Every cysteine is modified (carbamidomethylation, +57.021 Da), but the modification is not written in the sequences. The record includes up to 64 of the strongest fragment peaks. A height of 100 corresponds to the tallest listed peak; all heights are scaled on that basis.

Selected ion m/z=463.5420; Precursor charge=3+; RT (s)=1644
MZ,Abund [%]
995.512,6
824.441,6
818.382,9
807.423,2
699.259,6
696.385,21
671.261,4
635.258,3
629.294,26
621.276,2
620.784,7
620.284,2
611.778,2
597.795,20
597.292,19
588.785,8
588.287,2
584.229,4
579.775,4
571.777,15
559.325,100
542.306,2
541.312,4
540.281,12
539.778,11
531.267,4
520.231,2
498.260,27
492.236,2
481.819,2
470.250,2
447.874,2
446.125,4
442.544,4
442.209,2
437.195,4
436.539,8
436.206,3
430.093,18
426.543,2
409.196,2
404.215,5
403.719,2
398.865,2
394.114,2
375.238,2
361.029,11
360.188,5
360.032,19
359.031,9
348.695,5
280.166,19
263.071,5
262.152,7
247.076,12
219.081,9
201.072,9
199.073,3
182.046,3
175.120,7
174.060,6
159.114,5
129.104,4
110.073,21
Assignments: 175.120 (y(1)); 262.152 (y(2)); 375.238 (y(3)); 559.325 (y(5)); 280.166 (y(5)(2+)); 696.385 (y(6)); 348.695 (y(6)(2+)); 824.441 (y(7)); 995.512 (y(9)); 498.260 (y(9)(2+)); 571.777 (y(10)(2+)); 629.294 (y(11)(2+)); 247.076 (b(2)); 394.114 (b(3)); 541.312 (y(5)-H2O); 807.423 (y(7)-NH3); 403.719 (y(7)-H2O(2+)); 404.215 (y(7)-NH3(2+)); 539.778 (y(10)-CH4SO(2+)); 597.292 (y(11)-CH4SO(2+)); 620.284 (y(11)-H2O(2+)); 620.784 (y(11)-NH3(2+)); 219.081 (a(2)); 442.209 (p-CH4SO(3+)); 263.071 (int(DM(+15.99))); 437.195 (int(GNQH)); 110.073 (H immonium); 540.281 (y(10)-CH4SO(2+) iso1); 597.795 (y(11)-CH4SO(2+) iso1)
Hits: {"MDM(+15.99)GNQHPSISR": "99%"}
Formula: C54H89N19O20S2
Intensity explained: 69%
Bonds covered: 9 of 11
Species: Homo sapiens
Precursor neutral mass: 1387.604 Da
Order not fixed by the main ion series: G4-N5, P8-S9

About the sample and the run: Species: Homo sapiens. Enzyme used for proteolysis: trypsin. Fragmentation mode: HCD.